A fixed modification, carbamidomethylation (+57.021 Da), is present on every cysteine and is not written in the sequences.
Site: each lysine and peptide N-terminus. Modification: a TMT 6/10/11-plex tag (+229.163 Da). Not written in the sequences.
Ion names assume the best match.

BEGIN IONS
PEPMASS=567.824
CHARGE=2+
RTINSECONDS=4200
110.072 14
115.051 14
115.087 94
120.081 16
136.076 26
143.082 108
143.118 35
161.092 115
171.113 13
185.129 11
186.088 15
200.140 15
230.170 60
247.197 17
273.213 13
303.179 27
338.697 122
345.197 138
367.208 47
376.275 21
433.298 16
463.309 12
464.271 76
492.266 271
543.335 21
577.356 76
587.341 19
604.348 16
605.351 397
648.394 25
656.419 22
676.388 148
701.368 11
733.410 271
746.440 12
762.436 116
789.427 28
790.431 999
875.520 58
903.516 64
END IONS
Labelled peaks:
115.051  int GG
120.081  Imm-F
143.082  y2-H2O
143.118  int GI-CO
161.092  y2
171.113  int GI
185.129  int LA
186.088  int AGG
230.170  whole tag
345.197  b1
464.271  a2
492.266  b2
577.356  a3
587.341  b3-H2O
605.351  b3
648.394  a4
676.388  b4
733.410  b5
762.436  a6
790.431  b6
875.520  a7
903.516  b7
Top hit: DFLAGGIAAA (99%)
Mods: only the fixed ones; Molecular formula: C49[13C]4H84N11[15N]O15; Theoretical neutral mass: 1133.6284 Da; Backbone bonds with an ion: 8 of 9; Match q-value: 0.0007; Organism: Mus musculus; Order taken from the database: none

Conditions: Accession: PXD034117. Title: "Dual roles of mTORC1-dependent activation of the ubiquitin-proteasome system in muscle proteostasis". Taxon: Mus musculus. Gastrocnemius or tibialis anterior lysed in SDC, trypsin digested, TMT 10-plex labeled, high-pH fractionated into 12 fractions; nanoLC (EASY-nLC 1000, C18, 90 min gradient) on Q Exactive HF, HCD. Recorded for this sample: material: skeletal muscle. The digesting enzyme was trypsin. Note that the instrument was Q Exactive HF.